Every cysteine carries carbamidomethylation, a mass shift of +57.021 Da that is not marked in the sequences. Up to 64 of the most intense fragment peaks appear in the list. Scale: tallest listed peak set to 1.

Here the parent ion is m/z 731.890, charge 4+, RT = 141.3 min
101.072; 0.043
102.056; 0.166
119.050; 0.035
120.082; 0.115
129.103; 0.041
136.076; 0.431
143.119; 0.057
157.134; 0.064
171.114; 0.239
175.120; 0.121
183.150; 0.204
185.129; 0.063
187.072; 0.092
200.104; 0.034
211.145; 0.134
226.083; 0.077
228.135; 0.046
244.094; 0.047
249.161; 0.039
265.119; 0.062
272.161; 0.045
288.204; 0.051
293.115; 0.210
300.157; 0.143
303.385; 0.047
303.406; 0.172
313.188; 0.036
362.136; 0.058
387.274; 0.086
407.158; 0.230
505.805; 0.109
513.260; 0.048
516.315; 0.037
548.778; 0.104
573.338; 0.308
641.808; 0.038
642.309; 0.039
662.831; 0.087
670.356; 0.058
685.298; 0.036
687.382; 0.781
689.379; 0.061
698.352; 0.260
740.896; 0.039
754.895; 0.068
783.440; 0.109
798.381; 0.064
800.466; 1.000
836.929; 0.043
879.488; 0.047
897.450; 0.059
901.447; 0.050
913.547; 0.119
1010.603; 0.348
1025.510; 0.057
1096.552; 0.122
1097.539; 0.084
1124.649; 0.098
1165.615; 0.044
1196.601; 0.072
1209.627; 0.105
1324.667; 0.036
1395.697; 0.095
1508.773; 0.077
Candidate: LGEPSEYAHLVQAIYENPLLNGEVIR
ID confidence: high, 99%
Also possible: none found
Modifications: none; Explained intensity: 82%; Backbone bonds with an ion: 17 of 25; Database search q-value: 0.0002; From protein: 3-hydroxyacyl-CoA dehydrogenase type-2 (scu, O18404); Species: Drosophila melanogaster; Order not shown by the fragments: L1-G2, P4-L10, Y15-E16
Identified fragments:
- imm(Q), 101.072
- imm(E), 102.056
- imm(Y), 136.076
- a2, 143.119
- AI-28 internal, 157.134
- b2, 171.114
- y1, 175.120
- PL-28 internal, 183.150
- AI internal, 185.129
- GE internal, 187.072
- QA internal, 200.104
- PL internal, 211.145
- EN-18 internal, 226.083
- VQ internal, 228.135
- EN internal, 244.094
- EY-28 internal, 265.119
- a3, 272.161
- y2, 288.204
- EY internal, 293.115
- b3, 300.157
- QAI internal, 313.188
- y3, 387.274
- YEN internal, 407.158
- y9^2, 505.805
- y4, 516.315
- y5, 573.338
- b12^2, 662.831
- y6-17, 670.356
- PSEYAH internal, 685.298
- y6, 687.382
- b13^2, 698.352
- b14^2, 754.895
- y7-17, 783.440
- y7, 800.466
- y8, 913.547
- y9, 1010.603
- b10, 1097.539
- y10, 1124.649
- b11, 1196.601
- b12, 1324.667
- b13, 1395.697
- b14, 1508.773

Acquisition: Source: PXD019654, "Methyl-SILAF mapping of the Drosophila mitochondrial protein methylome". Sample organism: Drosophila melanogaster. The protease used was trypsin. Acquired with HCD fragmentation.